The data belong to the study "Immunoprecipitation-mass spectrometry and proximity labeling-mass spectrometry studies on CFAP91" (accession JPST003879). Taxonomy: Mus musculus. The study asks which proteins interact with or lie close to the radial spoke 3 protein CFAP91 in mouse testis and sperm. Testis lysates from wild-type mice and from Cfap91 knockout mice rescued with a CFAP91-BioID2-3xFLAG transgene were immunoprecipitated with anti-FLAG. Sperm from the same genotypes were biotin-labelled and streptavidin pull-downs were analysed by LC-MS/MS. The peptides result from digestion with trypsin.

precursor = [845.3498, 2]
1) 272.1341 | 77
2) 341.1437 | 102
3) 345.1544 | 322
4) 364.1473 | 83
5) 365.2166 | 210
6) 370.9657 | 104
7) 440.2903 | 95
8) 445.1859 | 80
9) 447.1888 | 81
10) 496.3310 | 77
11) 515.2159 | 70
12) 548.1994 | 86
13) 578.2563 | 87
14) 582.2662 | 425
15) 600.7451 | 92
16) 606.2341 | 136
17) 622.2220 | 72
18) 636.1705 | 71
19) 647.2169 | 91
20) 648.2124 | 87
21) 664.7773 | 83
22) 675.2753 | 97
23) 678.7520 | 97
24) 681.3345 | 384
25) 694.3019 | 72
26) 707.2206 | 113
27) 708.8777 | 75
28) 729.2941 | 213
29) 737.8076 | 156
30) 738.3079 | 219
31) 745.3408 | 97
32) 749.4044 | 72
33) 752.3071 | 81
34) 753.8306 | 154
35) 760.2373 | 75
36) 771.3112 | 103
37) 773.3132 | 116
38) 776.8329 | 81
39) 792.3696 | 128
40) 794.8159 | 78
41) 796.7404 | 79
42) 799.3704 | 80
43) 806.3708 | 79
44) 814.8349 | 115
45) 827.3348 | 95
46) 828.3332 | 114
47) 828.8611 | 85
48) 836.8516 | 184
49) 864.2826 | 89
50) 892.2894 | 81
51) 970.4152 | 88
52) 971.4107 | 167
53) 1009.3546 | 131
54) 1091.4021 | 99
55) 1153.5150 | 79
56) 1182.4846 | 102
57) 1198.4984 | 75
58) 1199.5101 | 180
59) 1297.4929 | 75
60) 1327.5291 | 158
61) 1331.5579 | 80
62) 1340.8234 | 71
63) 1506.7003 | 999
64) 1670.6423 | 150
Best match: [+57.0215]-ASFENNC[+57.0215]EVGC[+57.0215]FAK
Match probability: 70%
Not ruled out: something else (prob. 30%)
Observed mass: 1688.685 Da
Fragment matches: 365.2166 [y3]; 582.2662 [y5]; 681.3345 [y6]; 970.4152 [y8]; 1198.4984 [y10]; 1327.5291 [y11]; 737.8076 [y12(2+)]; 1009.3546 [b8]; 792.3696 [y7-18]; 729.2941 [y12-17(2+)]; 345.1544 [b3-18]; 1091.4021 [b9-17]; 836.8516 [prec-17(2+)]; 364.1473 [internal SFE]; 738.3079 [y12(2+) iso1]